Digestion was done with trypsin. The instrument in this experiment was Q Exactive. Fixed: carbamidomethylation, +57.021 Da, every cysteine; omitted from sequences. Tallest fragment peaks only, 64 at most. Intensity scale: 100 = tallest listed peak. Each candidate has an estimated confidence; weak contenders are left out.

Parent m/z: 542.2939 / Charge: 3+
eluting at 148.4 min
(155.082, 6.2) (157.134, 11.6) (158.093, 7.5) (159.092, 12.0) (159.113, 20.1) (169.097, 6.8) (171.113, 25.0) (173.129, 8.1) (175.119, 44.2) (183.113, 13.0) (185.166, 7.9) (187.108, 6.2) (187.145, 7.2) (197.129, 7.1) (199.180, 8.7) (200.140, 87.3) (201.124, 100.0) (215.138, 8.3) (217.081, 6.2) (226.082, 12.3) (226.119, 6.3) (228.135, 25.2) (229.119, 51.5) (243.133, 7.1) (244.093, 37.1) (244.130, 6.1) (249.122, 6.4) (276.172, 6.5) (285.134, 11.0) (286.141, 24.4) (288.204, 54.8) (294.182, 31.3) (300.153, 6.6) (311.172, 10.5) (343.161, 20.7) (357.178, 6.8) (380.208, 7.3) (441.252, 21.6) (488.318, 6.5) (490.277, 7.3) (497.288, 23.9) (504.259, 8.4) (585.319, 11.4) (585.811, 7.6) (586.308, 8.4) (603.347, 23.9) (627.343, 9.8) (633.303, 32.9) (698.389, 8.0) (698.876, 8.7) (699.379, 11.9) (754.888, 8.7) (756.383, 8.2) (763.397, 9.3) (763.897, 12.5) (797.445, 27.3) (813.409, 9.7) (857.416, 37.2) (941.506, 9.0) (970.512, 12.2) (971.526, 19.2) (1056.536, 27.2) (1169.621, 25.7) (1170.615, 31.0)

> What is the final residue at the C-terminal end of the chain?
K, lysine.

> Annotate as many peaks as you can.
294.182 (y2), 441.252 (y3), 698.389 (y5), 813.409 (y6), 941.506 (y7), 1056.536 (y8), 1169.621 (y9), 585.319 (y9(2+)), 698.876 (y11(2+)), 763.397 (y12(2+)), 229.119 (b2), 343.161 (b3), 276.172 (y2-H2O), 754.888 (y12-NH3(2+)), 201.124 (a2), 357.178 (int. ENI), 699.379 (y11(2+) isotope), 763.897 (y12(2+) isotope), 1170.615 (y9 isotope)

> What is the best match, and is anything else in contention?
{"VENILDKDKEFFK": "99%"}

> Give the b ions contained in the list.
b2 and b3.

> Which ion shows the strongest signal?
mz=201.124; ion=a2; description=the first 2 residues (VE), charge 1+, minus CO

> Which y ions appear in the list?
y2, y3, y5, y6, y7, y8, y9, y11 and y12.